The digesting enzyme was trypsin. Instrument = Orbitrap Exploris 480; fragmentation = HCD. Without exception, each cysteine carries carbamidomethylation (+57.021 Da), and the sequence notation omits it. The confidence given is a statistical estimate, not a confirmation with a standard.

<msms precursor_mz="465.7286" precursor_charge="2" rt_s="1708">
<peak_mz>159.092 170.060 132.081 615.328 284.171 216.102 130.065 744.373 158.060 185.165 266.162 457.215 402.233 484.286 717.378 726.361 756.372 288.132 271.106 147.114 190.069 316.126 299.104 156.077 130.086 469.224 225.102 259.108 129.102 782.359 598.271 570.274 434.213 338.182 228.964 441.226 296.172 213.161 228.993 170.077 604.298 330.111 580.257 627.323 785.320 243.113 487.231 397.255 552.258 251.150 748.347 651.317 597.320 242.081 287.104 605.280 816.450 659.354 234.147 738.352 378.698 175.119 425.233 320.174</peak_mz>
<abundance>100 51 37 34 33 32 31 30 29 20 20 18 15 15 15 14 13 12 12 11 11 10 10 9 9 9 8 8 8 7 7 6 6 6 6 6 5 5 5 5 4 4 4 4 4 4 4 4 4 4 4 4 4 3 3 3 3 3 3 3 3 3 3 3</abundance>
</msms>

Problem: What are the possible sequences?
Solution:
#1 WEMSLHK, confident, 99%

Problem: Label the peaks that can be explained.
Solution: 129.102 -> y1-H2O; 130.086 -> y1-NH3; 147.114 -> y1; 159.092 -> immonium W; 266.162 -> y2-H2O; 284.171 -> y2; 288.132 -> a2; 316.126 -> b2; 320.174 -> internal SLH-H2O; 338.182 -> internal SLH; 397.255 -> y3; 457.215 -> precursor-NH3++; 469.224 -> internal MSLH; 484.286 -> y4; 597.320 -> y5-H2O; 615.328 -> y5; 726.361 -> y6-H2O; 744.373 -> y6

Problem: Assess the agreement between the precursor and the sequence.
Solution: The deviation from the calculated m/z of 465.7287 is -0.3 ppm.

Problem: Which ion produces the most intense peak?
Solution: m/z 159.092 is due to immonium W, that is, the immonium ion of tryptophan.

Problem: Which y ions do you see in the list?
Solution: y1, y2, y3, y4, y5 and y6.